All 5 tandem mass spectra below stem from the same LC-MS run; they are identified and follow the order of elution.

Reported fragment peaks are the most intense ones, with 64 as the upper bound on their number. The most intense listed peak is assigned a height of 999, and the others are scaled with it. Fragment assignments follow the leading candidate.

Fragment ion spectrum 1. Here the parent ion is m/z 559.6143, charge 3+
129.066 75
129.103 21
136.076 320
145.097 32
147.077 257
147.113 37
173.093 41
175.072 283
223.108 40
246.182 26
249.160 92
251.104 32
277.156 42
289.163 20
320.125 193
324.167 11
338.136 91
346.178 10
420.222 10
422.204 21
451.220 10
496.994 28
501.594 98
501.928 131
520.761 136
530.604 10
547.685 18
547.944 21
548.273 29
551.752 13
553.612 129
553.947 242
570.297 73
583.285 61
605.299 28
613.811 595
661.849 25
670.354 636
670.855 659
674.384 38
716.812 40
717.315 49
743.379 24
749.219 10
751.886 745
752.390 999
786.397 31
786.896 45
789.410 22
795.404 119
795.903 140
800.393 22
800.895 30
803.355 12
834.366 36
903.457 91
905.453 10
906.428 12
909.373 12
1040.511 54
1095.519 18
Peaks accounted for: 147.113 -> y1 +K, 246.182 -> y2 +V, 674.384 -> y6, 789.410 -> y7 +D, 903.457 -> y8 +N, 1040.511 -> y9 +H, 520.761 -> y9²⁺, 570.297 -> y10²⁺ +V, 613.811 -> y11²⁺ +S, 670.354 -> y12²⁺ +I, 751.886 -> y13²⁺ +Y, 501.594 -> y13³⁺, 795.404 -> y14²⁺ +S, 530.604 -> y14³⁺, 175.072 -> b2 +SS, 338.136 -> b3 +Y, 451.220 -> b4 +I, 129.103 -> y1-H2O, 605.299 -> y11-NH3²⁺, 743.379 -> y13-NH3²⁺, 786.397 -> y14-H2O²⁺, 786.896 -> y14-NH3²⁺, 320.125 -> b3-H2O, 147.077 -> a2, 553.612 -> p-H2O³⁺, 223.108 -> int. SY-CO, 249.160 -> int. YI-CO, 251.104 -> int. SY, 277.156 -> int. YI, 324.167 -> int. SVH, 136.076 -> Imm-Y, 501.928 -> y13³⁺ M+1, 553.947 -> p-H2O³⁺ M+1, 670.855 -> y12²⁺ M+1, 752.390 -> y13²⁺ M+1, 795.903 -> y14²⁺ M+1
Ranking:
1. SSYISVHNDSNQVVK (0.99)

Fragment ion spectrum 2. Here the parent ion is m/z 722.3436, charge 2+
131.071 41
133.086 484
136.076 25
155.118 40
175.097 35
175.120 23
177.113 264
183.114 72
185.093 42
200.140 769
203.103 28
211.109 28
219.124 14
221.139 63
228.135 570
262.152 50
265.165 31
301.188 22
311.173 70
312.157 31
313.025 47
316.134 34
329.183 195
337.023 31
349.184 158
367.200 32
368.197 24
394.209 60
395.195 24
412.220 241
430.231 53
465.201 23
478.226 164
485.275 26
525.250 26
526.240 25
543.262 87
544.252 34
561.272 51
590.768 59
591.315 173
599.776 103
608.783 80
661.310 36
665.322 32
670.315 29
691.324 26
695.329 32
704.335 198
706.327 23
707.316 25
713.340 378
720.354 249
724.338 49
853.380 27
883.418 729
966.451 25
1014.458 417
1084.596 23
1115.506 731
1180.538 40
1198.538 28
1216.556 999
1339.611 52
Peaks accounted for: 175.120 -> y1 +R, 262.152 -> y2 +S, 349.184 -> y3 +S, 478.226 -> y4 +E, 591.315 -> y5 +L, 720.354 -> y6 +E, 883.418 -> y7 +Y, 1014.458 -> y8 +M, 1115.506 -> y9 +T, 1216.556 -> y10 +T, 608.783 -> y10²⁺, 665.322 -> y11²⁺ +L, 228.135 -> b2 +NL, 329.183 -> b3 +T, 430.231 -> b4 +T, 561.272 -> b5 +M, 724.338 -> b6 +Y, 853.380 -> b7 +E, 1198.538 -> y10-H2O, 599.776 -> y10-H2O²⁺, 211.109 -> b2-NH3, 311.173 -> b3-H2O, 312.157 -> b3-NH3, 412.220 -> b4-H2O, 543.262 -> b5-H2O, 706.327 -> b6-H2O, 707.316 -> b6-NH3, 200.140 -> a2, 301.188 -> a3, 713.340 -> p-H2O²⁺, 185.093 -> int. TT-H2O, 203.103 -> int. TT, 136.076 -> Imm-Y
Ranking:
1. NLTTMYELESSR (0.99)

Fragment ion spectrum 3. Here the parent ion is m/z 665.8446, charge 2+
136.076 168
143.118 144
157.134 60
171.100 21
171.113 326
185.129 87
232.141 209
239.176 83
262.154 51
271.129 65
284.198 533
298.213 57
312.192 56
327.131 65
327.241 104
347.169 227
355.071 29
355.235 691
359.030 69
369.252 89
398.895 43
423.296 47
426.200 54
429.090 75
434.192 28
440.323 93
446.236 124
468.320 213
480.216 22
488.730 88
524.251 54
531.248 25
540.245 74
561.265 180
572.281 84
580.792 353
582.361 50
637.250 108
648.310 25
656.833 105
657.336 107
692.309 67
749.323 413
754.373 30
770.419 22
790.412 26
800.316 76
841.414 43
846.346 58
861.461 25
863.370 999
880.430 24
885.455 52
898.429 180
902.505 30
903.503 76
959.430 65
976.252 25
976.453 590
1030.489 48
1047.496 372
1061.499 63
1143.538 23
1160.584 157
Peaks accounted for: 232.141 -> y2 +GR, 347.169 -> y3 +N(deam), 446.236 -> y4 +V, 561.265 -> y5 +D, 692.309 -> y6 +M, 749.323 -> y7 +G, 863.370 -> y8 +N, 976.453 -> y9 +I, 488.730 -> y9²⁺, 1047.496 -> y10 +A, 524.251 -> y10²⁺, 1160.584 -> y11 +L, 580.792 -> y11²⁺, 171.113 -> b2 +AV, 284.198 -> b3 +L, 355.235 -> b4 +A, 468.320 -> b5 +I, 582.361 -> b6 +N, 770.419 -> b8 +GM, 885.455 -> b9 +D, 846.346 -> y8-NH3, 959.430 -> y9-NH3, 480.216 -> y9-NH3²⁺, 1143.538 -> y11-NH3, 572.281 -> y11-NH3²⁺, 143.118 -> a2, 327.241 -> a4, 440.323 -> a5, 656.833 -> p-H2O²⁺, 657.336 -> p-NH3²⁺, 157.134 -> int. LA-CO, 185.129 -> int. LA, 298.213 -> int. LAI
Ranking:
1. AVLAINGMDVN(deam)GR (0.99)

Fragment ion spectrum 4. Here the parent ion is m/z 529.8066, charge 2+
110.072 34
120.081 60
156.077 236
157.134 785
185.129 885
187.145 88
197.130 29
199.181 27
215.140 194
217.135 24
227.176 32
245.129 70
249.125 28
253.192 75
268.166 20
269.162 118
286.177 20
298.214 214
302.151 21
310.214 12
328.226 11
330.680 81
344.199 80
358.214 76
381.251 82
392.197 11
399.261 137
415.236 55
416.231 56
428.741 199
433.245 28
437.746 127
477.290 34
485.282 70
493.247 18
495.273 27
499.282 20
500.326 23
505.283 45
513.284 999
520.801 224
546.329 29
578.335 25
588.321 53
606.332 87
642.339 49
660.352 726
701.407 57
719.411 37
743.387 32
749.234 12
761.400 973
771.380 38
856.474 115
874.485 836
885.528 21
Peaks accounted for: 156.077 -> y1 +H, 269.162 -> y2 +L, 416.231 -> y3 +F, 513.284 -> y4 +P, 660.352 -> y5 +F, 330.680 -> y5²⁺, 761.400 -> y6 +T, 874.485 -> y7 +L, 437.746 -> y7²⁺, 185.129 -> b2 +AL, 298.214 -> b3 +L, 399.261 -> b4 +T, 546.329 -> b5 +F, 495.273 -> y4-H2O, 743.387 -> y6-H2O, 856.474 -> y7-H2O, 428.741 -> y7-H2O²⁺, 485.282 -> y8-H2O²⁺, 381.251 -> b4-H2O, 885.528 -> b8-H2O, 157.134 -> a2, 520.801 -> p-H2O²⁺, 187.145 -> int. LT-CO, 197.130 -> int. LT-H2O, 199.181 -> int. LL-CO, 215.140 -> int. LT, 217.135 -> int. FP-CO, 227.176 -> int. LL, 245.129 -> int. FP, 249.125 -> int. TF, 310.214 -> int. LLT-H2O, 328.226 -> int. LLT, 358.214 -> int. PFL, 392.197 -> int. FPF, 493.247 -> int. TFPF, 505.283 -> int. FPFL, 110.072 -> Imm-H, 120.081 -> Imm-F
Ranking:
1. ALLTFPFLH (0.99)

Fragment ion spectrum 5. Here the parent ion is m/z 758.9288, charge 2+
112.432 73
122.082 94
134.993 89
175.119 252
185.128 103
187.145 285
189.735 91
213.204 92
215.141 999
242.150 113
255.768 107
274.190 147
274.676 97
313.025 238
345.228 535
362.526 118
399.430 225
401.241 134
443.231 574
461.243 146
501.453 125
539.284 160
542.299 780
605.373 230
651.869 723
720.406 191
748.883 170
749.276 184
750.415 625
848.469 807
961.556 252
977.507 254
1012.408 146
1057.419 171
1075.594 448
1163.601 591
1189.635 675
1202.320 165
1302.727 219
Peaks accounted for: 175.119 -> y1 +R, 274.190 -> y2 +V, 345.228 -> y3 +A, 605.373 -> y5 +FL, 720.406 -> y6 +D, 848.469 -> y7 +Q, 961.556 -> y8 +L, 1075.594 -> y9 +N, 1189.635 -> y10 +N, 1302.727 -> y11 +L, 651.869 -> y11²⁺, 215.141 -> b2 +TL, 539.284 -> b5-NH3, 187.145 -> a2, 750.415 -> p-NH3²⁺, 185.128 -> int. LA, 242.150 -> int. LQ
Ranking:
1. TLLNNLQDFLAVR (0.99)

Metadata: This one is from Homo sapiens. Ion dissociation was performed by HCD.